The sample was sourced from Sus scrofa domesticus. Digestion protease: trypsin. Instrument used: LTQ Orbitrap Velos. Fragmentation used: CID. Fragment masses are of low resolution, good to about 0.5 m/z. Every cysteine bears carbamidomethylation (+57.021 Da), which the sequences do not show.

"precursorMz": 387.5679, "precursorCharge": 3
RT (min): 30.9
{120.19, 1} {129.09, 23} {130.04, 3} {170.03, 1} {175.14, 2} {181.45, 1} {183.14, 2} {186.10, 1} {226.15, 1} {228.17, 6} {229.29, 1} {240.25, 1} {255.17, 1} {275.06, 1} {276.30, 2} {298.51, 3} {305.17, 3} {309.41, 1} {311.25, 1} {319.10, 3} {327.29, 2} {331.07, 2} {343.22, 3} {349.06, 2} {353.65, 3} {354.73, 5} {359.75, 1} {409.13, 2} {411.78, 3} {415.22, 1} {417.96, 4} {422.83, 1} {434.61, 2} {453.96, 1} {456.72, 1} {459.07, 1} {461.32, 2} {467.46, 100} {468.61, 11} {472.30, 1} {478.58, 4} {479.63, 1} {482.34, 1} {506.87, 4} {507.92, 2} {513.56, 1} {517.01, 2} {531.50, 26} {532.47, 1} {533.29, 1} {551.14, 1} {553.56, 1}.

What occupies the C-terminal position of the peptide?
The residue is arginine (R).

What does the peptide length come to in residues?
Length: 9 residues.

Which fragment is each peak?
467.46,y7^2
531.50,y8^2
228.17,b2
417.96,y6^2
175.14,y1

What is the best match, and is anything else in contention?
VKVENLFRR (0.99)